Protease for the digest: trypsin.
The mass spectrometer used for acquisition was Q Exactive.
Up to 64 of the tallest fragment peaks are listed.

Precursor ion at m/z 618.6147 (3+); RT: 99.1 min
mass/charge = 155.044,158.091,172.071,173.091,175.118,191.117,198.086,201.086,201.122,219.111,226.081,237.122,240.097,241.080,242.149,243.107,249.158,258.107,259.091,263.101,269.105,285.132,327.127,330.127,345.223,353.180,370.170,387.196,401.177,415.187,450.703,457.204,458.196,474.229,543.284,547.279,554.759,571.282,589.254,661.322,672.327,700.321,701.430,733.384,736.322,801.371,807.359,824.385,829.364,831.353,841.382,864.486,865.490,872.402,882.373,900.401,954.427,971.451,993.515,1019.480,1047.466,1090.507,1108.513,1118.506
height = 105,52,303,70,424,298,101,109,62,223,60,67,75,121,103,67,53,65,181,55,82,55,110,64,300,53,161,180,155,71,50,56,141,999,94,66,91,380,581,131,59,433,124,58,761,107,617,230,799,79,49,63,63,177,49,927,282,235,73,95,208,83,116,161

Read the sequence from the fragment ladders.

The uncharged mass of the precursor at m/z 618.6147 (3+) is 1852.822 Da.

Reading the y ions from the C-terminus, with water plus a proton (19.018) as the start:
y1 175.118: +156.100 = R
y3 387.196: +212.078 = a gap, perhaps D + P
y4 474.229: +87.033 = S
y5 589.254: +115.025 = D
y6 736.322: +147.068 = F
y7 807.359: +71.037 = A
y8 954.427: +147.068 = F
From: last y ion; to: whole peptide (MH+); difference: 899.40 = a gap of unknown composition

b ladder from the N-terminus, baseline proton = 1.007:
b? 401.177: +400.170 = a gap of unknown composition
b? 458.196: +57.019 = G
b? 571.282: +113.086 = L/I
b? 700.321: +129.039 = E
b? 829.364: +129.043 = E
b? 900.401: +71.037 = A
b? 1047.466: +147.065 = F
b? 1118.506: +71.040 = A

From these steps alone: (400.170 Da)GLEEAFAFDS(212.078 Da)R. L stands for leucine or isoleucine, which have the same mass.

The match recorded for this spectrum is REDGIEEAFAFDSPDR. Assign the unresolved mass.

400.170 = RED (calculated 400.171)
212.078 = PD (calculated 212.080)
The whole peptide comes to 1852.823 Da, against 1852.822 measured.

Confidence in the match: confident, 99%
Explained peaks:
y1 175.118
y3 387.196
y4 474.229
y5 589.254
y6 736.322
y7 807.359
y8 954.427
b3 401.177
b4 458.196
b5 571.282
b6 700.321
b7 829.364
b7^2 415.187
b8 900.401
b8^2 450.703
b9 1047.466
b10 1118.506
y1-NH3 158.091
y3-NH3 370.170
y4-NH3 457.204
b15-H2O^2 831.353
a5 543.284
a6 672.327
a7 801.371
a8 872.402
a9 1019.480
a10 1090.507
EA-CO internal 173.091
AF-CO internal 191.117
EA internal 201.086
AF internal 219.111
EE-H2O internal 241.080
EE internal 259.091
FD internal 263.101
EEA internal 330.127